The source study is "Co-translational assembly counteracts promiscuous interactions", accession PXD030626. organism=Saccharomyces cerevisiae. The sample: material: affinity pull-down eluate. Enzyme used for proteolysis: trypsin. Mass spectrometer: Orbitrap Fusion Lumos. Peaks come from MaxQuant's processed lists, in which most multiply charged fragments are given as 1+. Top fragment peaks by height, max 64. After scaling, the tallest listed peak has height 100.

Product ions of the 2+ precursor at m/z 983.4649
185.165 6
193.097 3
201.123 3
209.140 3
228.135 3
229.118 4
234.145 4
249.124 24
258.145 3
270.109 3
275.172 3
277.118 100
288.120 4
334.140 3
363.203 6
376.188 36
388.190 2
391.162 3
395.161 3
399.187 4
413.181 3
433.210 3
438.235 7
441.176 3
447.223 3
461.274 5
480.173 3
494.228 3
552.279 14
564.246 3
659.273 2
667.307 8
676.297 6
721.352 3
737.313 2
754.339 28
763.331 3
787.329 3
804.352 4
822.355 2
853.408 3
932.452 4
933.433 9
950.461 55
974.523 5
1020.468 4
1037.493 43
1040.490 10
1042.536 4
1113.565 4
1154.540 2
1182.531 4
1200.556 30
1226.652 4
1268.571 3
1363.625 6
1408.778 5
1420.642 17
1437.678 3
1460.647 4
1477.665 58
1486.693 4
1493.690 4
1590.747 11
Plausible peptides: {"FEVIGGYYSPVSDNYQK": "firm"}
Precursor mass error: -0.2 ppm; Explained intensity: 80%; Backbone bonds with an ion: 14 of 16; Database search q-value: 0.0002; Precursor neutral mass: 1964.915 Da
Assignments:
ion	m/z
internal EV-CO	201.123
internal IGG	228.135
internal EV	229.118
a2	249.124
y2-NH3	258.145
y2	275.172
b2	277.118
b3	376.188
internal PVSD	399.187
y3	438.235
internal GGYY	441.176
internal YSPV	447.223
internal SDNY	480.173
y4	552.279
y5	667.307
internal PVSDNY	676.297
y6-NH3	737.313
y6	754.339
y7	853.408
y8-H2O	932.452
y8-NH3	933.433
y8	950.461
y9-NH3	1020.468
y9	1037.493
y10	1200.556
y11	1363.625
y12	1420.642
y13-NH3	1460.647
y13	1477.665
y14	1590.747